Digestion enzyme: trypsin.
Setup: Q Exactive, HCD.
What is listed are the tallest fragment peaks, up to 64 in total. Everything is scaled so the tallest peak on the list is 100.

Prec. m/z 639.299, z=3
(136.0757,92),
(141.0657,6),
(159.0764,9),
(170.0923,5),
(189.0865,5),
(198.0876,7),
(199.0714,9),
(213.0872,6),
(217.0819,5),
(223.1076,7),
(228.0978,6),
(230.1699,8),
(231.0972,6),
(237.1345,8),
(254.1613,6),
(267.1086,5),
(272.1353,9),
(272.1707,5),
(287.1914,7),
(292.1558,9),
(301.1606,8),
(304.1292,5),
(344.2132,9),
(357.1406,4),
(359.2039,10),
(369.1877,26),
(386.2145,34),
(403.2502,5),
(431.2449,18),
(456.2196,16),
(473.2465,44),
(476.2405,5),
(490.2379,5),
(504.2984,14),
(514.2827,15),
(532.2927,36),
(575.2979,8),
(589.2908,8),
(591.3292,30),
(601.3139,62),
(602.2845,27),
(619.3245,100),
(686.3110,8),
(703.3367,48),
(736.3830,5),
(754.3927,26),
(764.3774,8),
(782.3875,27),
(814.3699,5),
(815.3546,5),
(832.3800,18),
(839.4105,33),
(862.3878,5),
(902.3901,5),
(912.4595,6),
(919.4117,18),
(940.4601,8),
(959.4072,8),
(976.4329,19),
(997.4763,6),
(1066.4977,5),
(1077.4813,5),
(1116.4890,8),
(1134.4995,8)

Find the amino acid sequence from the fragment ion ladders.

Given a precursor m/z of 639.299 and a charge of 3+, the neutral mass equals 1914.875 Da.

y ladder (C-terminus first), start = water + proton (19.018):
y? 386.2145: +367.1967 = an unresolved gap
y? 473.2465: +87.0320 = S
y? 602.2845: +129.0380 = E
y? 703.3367: +101.0522 = T
y? 832.3800: +129.0433 = E
y? 919.4117: +87.0317 = S
y? 976.4329: +57.0212 = G
y? 1077.4813: +101.0484 = T
y? 1134.4995: +57.0182 = G
Going from the last y ion to the whole peptide (MH+): 781.38 = an unresolved gap

b series from the N-terminal end, starting value H+ (1.007):
b1 287.1914: +286.1841 = G with the terminal +229.16
b2 344.2132: +57.0218 = G
b3 431.2449: +87.0317 = S
b4 532.2927: +101.0478 = T
b5 619.3245: +87.0318 = S
b6 782.3875: +163.0630 = Y
b7 839.4105: +57.0230 = G
b8 940.4601: +101.0496 = T
b9 997.4763: +57.0162 = G

Together the steps give (+229.16)-GGSTSYGTGSETES<367.1967>, with each open stretch written as its mass.

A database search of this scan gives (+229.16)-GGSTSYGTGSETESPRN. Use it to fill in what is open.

Gap 367.1967 -> PRN (367.197)
Calculated mass 1914.876 Da; observed 1914.875 Da.

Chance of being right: 0.99
Matched peaks:
mz,ion
136.0757,Y immonium
141.0657,internal-GT-H2O
159.0764,internal-GT
189.0865,internal-ST
199.0714,internal-SE-H2O
213.0872,internal-ET-H2O
217.0819,internal-SE
230.1699,cleaved tag
231.0972,internal-ET
254.1613,internal-PR
272.1353,y2-NH3
287.1914,b1
344.2132,b2
369.1877,y3-NH3
386.2145,y3
403.2502,a3
431.2449,b3
456.2196,y4-NH3
473.2465,y4
504.2984,a4
514.2827,b4-H2O
532.2927,b4
591.3292,a5
601.3139,b5-H2O
602.2845,y5
619.3245,b5
686.3110,y6-NH3
703.3367,y6
754.3927,a6
764.3774,b6-H2O
782.3875,b6
814.3699,y7-H2O
815.3546,y16(2+)
832.3800,y7
839.4105,b7
902.3901,y8-NH3
912.4595,a8
919.4117,y8
940.4601,b8
959.4072,y9-NH3
976.4329,y9
997.4763,b9
1066.4977,b10-H2O
1077.4813,y10
1116.4890,y11-H2O
1134.4995,y11